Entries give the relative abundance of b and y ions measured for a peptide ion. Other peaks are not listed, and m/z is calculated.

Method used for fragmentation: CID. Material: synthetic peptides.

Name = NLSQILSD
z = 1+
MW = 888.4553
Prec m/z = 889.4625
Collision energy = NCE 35
443.225/0.09 (b4)
447.245/0.03 (y4)
556.309/0.58 (b5)
575.304/0.07 (y5)
662.336/0.11 (y6)
669.393/1.00 (b6)
756.425/0.67 (b7)
775.420/0.02 (y7)

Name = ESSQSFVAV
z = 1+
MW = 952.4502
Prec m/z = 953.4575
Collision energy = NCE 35
432.173/0.09 (b4)
435.260/0.02 (y4)
519.205/0.07 (b5)
522.292/0.04 (y5)
650.351/0.05 (y6)
666.273/0.20 (b6)
737.383/0.15 (y7)
765.341/1.00 (b7)
836.378/0.96 (b8)

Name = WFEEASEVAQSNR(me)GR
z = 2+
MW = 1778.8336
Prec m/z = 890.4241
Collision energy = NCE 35
334.155/0.08 (b2)
401.718/0.02 (y7^2)
402.257/0.02 (y3)
451.252/0.26 (y8^2)
463.198/0.10 (b3)
515.773/0.08 (y9^2)
516.300/0.09 (y4)
559.289/0.14 (y10^2)
592.240/0.08 (b4)
594.808/0.88 (y11^2)
603.332/0.10 (y5)
659.329/1.00 (y12^2)
663.277/0.09 (b5)
723.850/0.25 (y13^2)
731.391/0.16 (y6)
750.309/0.07 (b6)
774.857/0.06 (b13^2)
797.384/0.21 (y14^2)
802.428/0.20 (y7)
803.368/0.10 (b14^2)
879.352/0.07 (b7)
901.496/0.21 (y8)
978.420/0.10 (b8)
1030.539/0.03 (y9)
1049.457/0.05 (b9)
1117.571/0.06 (y10)
1177.516/0.05 (b10)
1188.608/0.05 (y11)
1264.548/0.02 (b11)
1317.651/0.03 (y12)
1446.693/0.01 (y13)
1548.708/0.04 (b13)
1593.762/0.01 (y14)
1605.729/0.04 (b14)

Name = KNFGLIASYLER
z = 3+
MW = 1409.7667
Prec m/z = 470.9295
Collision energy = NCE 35
175.119/0.13 (y1)
209.126/0.04 (y3^2)
243.145/0.07 (b2)
280.663/0.02 (b5^2)
290.658/0.14 (y4^2)
304.162/0.28 (y2)
334.174/0.32 (y5^2)
337.205/0.15 (b6^2)
369.693/0.42 (y6^2)
372.724/0.38 (b7^2)
390.214/0.06 (b3)
416.240/0.21 (b8^2)
417.246/1.00 (y3)
426.235/0.13 (y7^2)
447.235/0.07 (b4)
482.777/0.03 (y8^2)
497.771/0.32 (b9^2)
511.287/0.03 (y9^2)
554.313/0.37 (b10^2)
560.319/0.44 (b5)
580.309/0.64 (y4)
584.822/0.09 (y10^2)
618.835/0.08 (b11^2)
641.843/0.07 (y11^2)
667.341/0.48 (y5)
673.403/0.40 (b6)
738.378/0.21 (y6)
744.440/0.20 (b7)
831.472/0.05 (b8)
994.536/0.02 (b9)

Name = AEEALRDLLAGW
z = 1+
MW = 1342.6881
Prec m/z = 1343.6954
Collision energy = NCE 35
670.352/0.16 (b6)
785.379/0.55 (b7)
830.452/0.06 (y7)
898.463/0.07 (b8)
943.536/0.07 (y8)
1011.547/0.24 (b9)
1014.573/1.00 (y9)
1082.584/0.22 (b10)
1139.605/0.30 (b11)
1143.616/0.55 (y10)
1272.658/0.02 (y11)